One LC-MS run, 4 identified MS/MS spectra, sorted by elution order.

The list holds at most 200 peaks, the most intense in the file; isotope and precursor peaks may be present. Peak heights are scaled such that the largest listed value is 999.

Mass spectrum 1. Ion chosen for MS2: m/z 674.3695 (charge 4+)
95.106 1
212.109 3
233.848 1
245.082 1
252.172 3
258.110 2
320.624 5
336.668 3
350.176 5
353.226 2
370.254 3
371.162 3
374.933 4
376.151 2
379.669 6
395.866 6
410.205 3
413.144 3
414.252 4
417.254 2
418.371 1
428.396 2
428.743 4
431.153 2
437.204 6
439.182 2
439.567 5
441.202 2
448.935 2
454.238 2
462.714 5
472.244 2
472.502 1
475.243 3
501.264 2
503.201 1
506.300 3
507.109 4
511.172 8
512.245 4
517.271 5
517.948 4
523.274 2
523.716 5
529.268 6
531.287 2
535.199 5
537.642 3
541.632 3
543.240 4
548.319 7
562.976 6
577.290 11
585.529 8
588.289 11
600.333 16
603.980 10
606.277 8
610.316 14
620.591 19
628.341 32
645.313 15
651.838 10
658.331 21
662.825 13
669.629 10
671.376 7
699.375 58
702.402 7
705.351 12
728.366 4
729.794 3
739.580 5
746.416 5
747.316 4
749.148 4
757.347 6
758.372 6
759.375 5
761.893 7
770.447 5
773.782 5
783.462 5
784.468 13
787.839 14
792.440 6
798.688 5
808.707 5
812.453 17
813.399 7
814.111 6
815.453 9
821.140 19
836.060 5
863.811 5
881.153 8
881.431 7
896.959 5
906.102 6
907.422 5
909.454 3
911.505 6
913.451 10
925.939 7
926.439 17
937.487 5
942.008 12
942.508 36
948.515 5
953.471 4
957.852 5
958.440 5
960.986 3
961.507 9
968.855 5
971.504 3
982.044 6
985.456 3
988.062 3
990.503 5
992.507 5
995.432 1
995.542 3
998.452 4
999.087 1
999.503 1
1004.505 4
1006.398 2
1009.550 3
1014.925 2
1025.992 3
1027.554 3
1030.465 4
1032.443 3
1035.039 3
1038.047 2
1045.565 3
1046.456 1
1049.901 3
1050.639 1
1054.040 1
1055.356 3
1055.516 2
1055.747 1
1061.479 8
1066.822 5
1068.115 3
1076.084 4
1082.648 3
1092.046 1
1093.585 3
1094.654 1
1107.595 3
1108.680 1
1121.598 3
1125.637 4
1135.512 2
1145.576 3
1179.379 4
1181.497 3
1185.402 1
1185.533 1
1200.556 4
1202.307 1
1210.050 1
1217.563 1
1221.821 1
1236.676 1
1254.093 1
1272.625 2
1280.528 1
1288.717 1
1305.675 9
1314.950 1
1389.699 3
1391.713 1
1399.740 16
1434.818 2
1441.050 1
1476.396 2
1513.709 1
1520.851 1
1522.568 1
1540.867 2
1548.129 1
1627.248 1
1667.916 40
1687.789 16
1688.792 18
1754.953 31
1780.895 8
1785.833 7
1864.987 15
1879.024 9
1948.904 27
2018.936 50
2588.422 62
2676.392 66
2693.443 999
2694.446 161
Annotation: b4-NH3 441.202, b5-NH3 512.245, b5 529.268, y6 577.290, a6 600.333, b6-H2O 610.316, b6 628.341, b12++ 651.838, a7 671.376, b7 699.375, y20+++ 746.416, y13++ 770.447, a8 784.468, b8 812.453, b23+++ 863.811, y16++ 942.008, b17++ 995.542, b10-H2O 1009.550, b10 1027.554, y23-NH3++ 1288.717, y14 1667.916, y15 1754.953, y16-H2O 1864.987, p 2694.446
Top candidate: TERAAVAIQSQFRKFQKKKAGSQS
Confidence: probable, 90%

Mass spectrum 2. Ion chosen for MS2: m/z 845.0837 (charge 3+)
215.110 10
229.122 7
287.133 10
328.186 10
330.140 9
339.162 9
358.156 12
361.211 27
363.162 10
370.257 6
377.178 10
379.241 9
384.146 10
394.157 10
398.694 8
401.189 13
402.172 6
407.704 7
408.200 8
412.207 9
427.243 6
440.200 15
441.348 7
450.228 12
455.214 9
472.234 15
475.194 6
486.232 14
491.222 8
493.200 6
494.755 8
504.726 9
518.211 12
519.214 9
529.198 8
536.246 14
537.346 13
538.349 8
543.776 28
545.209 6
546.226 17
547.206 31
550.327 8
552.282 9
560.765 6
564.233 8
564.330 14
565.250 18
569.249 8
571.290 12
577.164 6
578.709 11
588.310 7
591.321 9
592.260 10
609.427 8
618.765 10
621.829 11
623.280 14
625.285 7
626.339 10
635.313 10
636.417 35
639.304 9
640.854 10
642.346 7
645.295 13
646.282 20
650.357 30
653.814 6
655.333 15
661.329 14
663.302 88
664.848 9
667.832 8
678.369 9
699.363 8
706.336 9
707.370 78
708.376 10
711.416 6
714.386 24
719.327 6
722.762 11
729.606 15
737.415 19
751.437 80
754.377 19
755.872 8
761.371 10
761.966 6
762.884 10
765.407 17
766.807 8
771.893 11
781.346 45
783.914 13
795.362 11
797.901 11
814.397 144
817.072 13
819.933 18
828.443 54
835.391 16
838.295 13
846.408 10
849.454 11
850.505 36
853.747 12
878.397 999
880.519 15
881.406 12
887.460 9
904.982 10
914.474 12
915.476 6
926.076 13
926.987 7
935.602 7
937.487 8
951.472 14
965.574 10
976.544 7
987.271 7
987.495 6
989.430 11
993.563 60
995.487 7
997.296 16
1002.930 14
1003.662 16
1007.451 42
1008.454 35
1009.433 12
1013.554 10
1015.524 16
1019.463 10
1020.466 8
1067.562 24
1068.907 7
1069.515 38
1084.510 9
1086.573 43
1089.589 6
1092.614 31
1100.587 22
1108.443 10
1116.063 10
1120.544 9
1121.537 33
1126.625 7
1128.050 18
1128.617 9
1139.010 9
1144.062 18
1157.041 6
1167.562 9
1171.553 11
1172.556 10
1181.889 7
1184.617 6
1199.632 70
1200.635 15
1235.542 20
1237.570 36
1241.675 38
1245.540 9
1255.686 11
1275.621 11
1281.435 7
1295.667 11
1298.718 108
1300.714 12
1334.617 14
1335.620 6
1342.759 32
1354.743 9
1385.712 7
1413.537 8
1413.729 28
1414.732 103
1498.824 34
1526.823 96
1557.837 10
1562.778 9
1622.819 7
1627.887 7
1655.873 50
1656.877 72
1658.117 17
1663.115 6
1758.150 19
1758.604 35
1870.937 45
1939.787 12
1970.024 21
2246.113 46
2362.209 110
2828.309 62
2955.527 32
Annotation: b4 287.133, internal-LVD 328.186, internal-TGGN 330.140, internal-DLE 358.156, y3 361.211, internal-NYV 377.178, b5-NH3 384.146, b5 401.189, b9-NH3++ 450.228, internal-DLEP 455.214, a6 536.246, internal-PRAVL 537.346, internal-PRAVL 13C 538.349, b11++ 543.776, b6-H2O 546.226, b6-NH3 547.206, y10++ 560.765, b6 564.233, b12-H2O++ 591.321, y5 623.280, a7 635.313, internal-PRAVLV 636.417, b13-H2O++ 640.854, b7-H2O 645.295, b7-NH3 646.282, b7 663.302, y12++ 667.832, y6-H2O 706.336, b14++ 707.370, y7 781.346, y8-CH4SO 814.397, b16-NH3++ 819.933, b16++ 828.443, y8 878.397, y16++ 887.460, y17-H2O++ 926.987, y18-H2O++ 976.544, b10 987.495, y9-H2O 989.430, y9 1007.451, y9 13C 1008.454, b11-NH3 1069.515, b11 1086.573, y10 1120.544, b22-H2O++ 1121.537, y21-NH3++ 1144.062, b23-NH3++ 1171.553, b12 1199.632, b12 13C 1200.635, y11 1235.542, b13 1298.718, y12 1334.617, y12 13C 1335.620, b14 1413.729, a15 1498.824, b15 1526.823, a16 1627.887, b16 1655.873, b16 13C 1656.877, y17 1870.937, y18 1970.024
Top candidate: ATGGNYVPRAVLVDLEPGTM(+15.99)DSVR
Confidence: confident, 99%

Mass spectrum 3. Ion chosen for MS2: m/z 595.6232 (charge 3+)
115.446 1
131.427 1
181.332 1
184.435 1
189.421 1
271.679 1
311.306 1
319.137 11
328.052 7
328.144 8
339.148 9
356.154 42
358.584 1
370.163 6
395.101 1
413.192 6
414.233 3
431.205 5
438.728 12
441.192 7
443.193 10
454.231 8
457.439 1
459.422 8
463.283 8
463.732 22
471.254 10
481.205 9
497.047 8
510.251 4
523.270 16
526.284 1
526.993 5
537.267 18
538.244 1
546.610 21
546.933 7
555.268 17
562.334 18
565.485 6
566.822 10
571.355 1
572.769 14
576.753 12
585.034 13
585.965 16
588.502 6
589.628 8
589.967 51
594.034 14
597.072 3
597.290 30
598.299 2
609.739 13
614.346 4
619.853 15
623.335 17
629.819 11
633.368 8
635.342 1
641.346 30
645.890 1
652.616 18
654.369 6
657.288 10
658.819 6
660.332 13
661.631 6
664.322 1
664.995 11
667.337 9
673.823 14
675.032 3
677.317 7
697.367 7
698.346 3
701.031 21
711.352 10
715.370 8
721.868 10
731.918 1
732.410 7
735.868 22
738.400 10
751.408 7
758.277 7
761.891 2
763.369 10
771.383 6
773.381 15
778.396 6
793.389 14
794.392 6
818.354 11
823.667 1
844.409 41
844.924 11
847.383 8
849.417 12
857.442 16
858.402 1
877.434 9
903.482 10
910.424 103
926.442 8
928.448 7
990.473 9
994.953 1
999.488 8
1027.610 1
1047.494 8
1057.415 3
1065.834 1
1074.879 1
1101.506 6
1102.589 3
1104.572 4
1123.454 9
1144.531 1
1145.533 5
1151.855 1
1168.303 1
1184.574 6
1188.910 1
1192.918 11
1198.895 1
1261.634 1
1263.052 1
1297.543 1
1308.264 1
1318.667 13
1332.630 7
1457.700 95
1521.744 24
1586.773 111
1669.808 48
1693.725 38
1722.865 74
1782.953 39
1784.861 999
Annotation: b3 328.144, y3 356.154, internal-TELS 431.205, b5-H2O 510.251, internal-PDTQI 555.268, y10++ 572.769, p-H2O+++ 589.628, y5 597.290, y5 13C 598.299, b6-H2O 623.335, b6 641.346, b12++ 658.819, y12-NH3++ 664.322, y6 698.346, b13++ 715.370, b7 738.400, y15++ 844.409, y15++ 13C 844.924, b8-H2O 857.442, y8 910.424, y9 1047.494, y10 1144.531, y14 1586.773, y15-H2O 1669.808, p 1784.861
Top candidate: PTELSLPHPDTQIHAE
Confidence: probable, 90%

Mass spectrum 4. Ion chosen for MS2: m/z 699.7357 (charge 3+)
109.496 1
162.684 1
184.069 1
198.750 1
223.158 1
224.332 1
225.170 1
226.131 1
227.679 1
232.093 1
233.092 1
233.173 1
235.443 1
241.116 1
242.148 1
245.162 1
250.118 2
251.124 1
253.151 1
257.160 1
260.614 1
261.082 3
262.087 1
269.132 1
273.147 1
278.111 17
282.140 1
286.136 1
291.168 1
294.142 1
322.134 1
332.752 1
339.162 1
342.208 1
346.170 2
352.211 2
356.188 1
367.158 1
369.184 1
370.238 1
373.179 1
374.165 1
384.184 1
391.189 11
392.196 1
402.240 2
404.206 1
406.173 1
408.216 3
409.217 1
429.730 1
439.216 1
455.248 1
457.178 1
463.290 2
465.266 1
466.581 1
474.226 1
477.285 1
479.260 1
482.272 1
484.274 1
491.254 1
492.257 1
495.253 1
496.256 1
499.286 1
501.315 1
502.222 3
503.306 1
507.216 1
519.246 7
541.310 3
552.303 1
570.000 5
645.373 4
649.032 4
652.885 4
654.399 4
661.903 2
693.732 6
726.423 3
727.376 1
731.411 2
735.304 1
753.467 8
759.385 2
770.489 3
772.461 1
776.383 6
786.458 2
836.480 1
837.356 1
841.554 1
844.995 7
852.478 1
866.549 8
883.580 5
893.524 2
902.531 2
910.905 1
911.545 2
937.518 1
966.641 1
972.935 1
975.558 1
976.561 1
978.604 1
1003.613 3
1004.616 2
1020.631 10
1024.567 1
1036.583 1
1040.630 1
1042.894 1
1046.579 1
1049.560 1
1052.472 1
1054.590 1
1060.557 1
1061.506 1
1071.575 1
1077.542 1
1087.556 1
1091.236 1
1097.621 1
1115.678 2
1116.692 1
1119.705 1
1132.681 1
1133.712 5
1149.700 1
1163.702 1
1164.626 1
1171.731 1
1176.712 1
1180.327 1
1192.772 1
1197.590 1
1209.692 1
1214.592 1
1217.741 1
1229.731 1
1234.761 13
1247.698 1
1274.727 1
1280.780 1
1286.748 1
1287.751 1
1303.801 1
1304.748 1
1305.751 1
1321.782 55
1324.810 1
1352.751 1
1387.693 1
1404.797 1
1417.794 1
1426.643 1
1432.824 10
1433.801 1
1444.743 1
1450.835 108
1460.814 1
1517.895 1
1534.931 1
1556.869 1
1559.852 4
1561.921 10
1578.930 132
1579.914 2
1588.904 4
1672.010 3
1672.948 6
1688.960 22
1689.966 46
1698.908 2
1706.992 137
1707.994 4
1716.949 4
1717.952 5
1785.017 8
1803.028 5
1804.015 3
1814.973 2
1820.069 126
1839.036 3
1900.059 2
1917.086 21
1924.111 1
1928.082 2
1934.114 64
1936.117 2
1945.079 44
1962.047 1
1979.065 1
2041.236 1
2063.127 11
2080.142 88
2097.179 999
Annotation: a2 250.118, a2 13C 251.124, b2-NH3 261.082, b2-NH3 13C 262.087, b2 278.111, internal-NIQ 356.188, internal-IQK 370.238, b3-H2O 373.179, b3-NH3 374.165, y4 402.240, b8-NH3++ 474.226, a4 491.254, internal-IQKE 499.286, b4-NH3 502.222, b4 519.246, y5-NH3 541.310, y17+++ 645.373, y12-NH3++ 652.885, y6-NH3 654.399, p-H2O+++ 693.732, y7-NH3 753.467, y7 770.489, b6 776.383, y15-H2O++ 844.995, y8-NH3 866.549, y8 883.580, y9-NH3 1003.613, y9-NH3 13C 1004.616, y9 1020.631, a9 1049.560, b9 1077.542, y10 1133.712, y11-NH3 1217.741, y11 1234.761, y12 1321.782, y13-H2O 1432.824, y13-NH3 1433.801, y13 1450.835, y14 1578.930, y14 13C 1579.914, y15-NH3 1689.966, y15 1706.992, y15 13C 1707.994, y16-NH3 1803.028, y16-NH3 13C 1804.015, y16 1820.069, y17-NH3 1917.086, y17 1934.114, p 2097.179
Top candidate: YNIQKESTLHLVLRLRGG
Confidence: probable, 90%

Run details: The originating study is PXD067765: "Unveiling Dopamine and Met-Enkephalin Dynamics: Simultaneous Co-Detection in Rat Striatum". The sample material stems from Rattus norvegicus. Enzyme: none (no digestion step). Which instrument? timsTOF Pro 2.